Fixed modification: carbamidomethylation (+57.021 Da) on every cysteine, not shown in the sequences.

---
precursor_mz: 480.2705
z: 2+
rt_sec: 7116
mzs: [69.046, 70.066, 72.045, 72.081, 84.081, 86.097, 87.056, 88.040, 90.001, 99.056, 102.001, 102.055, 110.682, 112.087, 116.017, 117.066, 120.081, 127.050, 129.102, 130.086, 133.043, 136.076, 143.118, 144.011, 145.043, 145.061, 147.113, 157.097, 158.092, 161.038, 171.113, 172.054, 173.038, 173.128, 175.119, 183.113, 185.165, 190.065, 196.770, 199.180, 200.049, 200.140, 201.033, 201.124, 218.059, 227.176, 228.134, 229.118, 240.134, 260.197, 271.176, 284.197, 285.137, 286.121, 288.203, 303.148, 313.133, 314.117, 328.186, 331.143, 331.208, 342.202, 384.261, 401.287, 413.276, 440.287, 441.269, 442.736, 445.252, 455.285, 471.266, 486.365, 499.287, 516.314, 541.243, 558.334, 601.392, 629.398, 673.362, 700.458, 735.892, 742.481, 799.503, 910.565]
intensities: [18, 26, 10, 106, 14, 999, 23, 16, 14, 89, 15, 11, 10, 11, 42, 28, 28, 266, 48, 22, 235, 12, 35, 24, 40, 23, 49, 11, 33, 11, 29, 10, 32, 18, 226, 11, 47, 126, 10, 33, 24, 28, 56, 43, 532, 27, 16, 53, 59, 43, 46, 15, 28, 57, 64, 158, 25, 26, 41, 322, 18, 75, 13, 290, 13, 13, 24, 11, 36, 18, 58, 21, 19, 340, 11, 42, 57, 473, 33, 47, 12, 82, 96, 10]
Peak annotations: 86.10 (immonium L/I); 218.06 (b2); 629.40 (y5); 516.31 (y4); 331.14 (b3); 401.29 (y3); 133.04 (a1); 175.12 (y1); 303.15 (a3); 190.07 (a2); 799.50 (y7); 742.48 (y6); 342.20 (ILD internal); 288.20 (y2); 471.27 (parent-H2O^2); 229.12 (LD internal); 271.18 (y2-NH3); 201.12 (LD-CO internal); 143.12 (GI-CO internal); 158.09 (y1-NH3); 199.18 (IL-CO internal); 171.11 (GI internal); 227.18 (IL internal); 313.13 (b3-H2O); 200.05 (b2-H2O); 499.29 (y4-NH3); 455.29 (ILDI internal); 88.04 (immonium D); 284.20 (GIL internal); 384.26 (y3-NH3); 112.09 (immonium R-NH3); 541.24 (b5-H2O)
Suggested sequence: CGILDILR
Confidence in the match: confident
Modified residues: only the fixed ones
Elemental formula: C41H74N12O12S
Theoretical neutral mass: 958.5270 Da
Precursor error: -0.6 ppm
Explained intensity: 72%
Bonds covered: 7 of 7
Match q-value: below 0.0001
Organism: Dicentrarchus labrax
Residues whose order the peaks leave open: none

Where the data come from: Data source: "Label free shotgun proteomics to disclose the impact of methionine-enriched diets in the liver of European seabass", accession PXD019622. The analysed material came from Dicentrarchus labrax. Sample conditions: material: liver; time: 85 days of feeding. Digestion was done with trypsin. Data were collected on Q Exactive.